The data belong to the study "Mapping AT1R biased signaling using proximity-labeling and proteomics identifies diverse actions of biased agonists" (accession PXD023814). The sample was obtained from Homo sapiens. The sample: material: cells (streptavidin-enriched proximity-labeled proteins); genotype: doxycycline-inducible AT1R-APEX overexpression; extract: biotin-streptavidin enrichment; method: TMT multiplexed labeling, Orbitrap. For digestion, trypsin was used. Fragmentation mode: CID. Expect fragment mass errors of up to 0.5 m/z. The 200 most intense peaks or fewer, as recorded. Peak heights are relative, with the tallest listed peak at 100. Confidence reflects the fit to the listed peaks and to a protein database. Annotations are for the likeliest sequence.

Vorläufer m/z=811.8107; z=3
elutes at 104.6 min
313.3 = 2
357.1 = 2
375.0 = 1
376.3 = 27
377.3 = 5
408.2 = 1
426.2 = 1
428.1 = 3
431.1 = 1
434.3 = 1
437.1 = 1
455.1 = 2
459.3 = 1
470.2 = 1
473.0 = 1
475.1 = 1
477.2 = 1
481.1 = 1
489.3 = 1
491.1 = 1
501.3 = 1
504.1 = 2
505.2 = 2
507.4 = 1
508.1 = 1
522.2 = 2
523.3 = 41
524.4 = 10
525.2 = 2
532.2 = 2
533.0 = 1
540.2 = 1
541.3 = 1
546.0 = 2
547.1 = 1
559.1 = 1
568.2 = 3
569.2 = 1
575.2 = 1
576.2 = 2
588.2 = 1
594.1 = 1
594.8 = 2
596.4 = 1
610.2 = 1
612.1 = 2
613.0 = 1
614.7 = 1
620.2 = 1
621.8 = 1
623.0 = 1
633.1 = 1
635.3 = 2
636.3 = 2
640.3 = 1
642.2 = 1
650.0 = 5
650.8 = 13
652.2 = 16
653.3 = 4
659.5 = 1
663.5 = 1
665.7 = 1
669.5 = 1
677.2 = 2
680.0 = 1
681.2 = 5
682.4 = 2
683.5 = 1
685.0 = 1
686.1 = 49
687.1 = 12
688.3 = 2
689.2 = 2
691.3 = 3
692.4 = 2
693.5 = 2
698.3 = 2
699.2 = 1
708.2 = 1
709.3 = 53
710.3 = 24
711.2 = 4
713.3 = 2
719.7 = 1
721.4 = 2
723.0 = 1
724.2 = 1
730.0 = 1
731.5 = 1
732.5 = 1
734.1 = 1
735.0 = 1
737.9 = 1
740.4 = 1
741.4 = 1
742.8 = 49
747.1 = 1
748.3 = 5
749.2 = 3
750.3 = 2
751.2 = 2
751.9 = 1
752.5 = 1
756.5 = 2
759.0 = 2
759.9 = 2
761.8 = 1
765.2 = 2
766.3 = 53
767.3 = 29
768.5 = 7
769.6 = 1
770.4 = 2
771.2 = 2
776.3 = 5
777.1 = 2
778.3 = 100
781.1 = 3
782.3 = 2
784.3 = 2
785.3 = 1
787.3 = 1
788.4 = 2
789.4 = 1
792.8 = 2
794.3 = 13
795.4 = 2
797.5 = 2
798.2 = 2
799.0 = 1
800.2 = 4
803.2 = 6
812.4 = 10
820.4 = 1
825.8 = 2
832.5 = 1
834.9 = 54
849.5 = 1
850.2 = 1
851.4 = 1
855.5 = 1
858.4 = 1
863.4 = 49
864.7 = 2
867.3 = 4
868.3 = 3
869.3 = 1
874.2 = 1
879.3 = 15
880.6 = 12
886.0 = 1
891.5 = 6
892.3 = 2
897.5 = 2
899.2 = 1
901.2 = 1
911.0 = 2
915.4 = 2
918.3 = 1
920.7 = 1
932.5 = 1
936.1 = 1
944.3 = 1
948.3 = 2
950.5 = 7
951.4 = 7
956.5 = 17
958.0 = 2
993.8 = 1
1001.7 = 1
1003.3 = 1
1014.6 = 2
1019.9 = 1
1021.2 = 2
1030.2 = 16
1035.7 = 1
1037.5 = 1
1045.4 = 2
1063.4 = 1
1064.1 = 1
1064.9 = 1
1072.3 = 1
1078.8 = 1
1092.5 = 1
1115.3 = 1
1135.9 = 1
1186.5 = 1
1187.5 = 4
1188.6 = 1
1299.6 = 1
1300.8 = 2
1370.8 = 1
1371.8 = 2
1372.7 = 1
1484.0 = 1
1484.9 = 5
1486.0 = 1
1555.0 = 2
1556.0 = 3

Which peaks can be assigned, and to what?
- y(1) +K[TMT6plex], 376.3
- y(2) +F, 523.3
- y(3) +E, 652.2
- y(4) +G, 709.3
- y(5) +G, 766.3
- y(6) +I, 879.3
- y(7) +A, 950.5
- b(3) +[TMT6plex]-PQI, 568.2
- b(4) +L, 681.2
- b(6) +SV, 867.3
- b(7) +F, 1014.6
- b(10)²⁺ +GDI, 650.8
- b(11)²⁺ +A, 686.1
- b(12)²⁺ +L, 742.8
- b(13)²⁺ +A, 778.3
- b(14)²⁺ +I, 834.9
- b(15)²⁺ +G, 863.4
- b(16)²⁺ +G, 891.5
- b(17)²⁺ +E, 956.5
- y(4)-H2O, 691.3
- y(5)-H2O, 748.3
- y(1) 13C, 377.3
- y(2) 13C, 524.4
- b(3) 13C, 569.2
- y(3) 13C, 653.3
- b(4) 13C, 682.4
- y(4)-H2O 13C, 692.4
- y(5)-H2O 13C, 749.2
- y(5) 13C, 767.3

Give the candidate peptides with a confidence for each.
[TMT6plex]-PQILSVFGDIALAIGGEFK[TMT6plex]
ID confidence: 0.99

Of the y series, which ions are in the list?
y1, y2, y3, y4, y5, y6 and y7.

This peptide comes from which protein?
Importin subunit beta-1 (KPNB1, Q14974), residues 711 to 729.

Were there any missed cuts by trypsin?
Count: 0.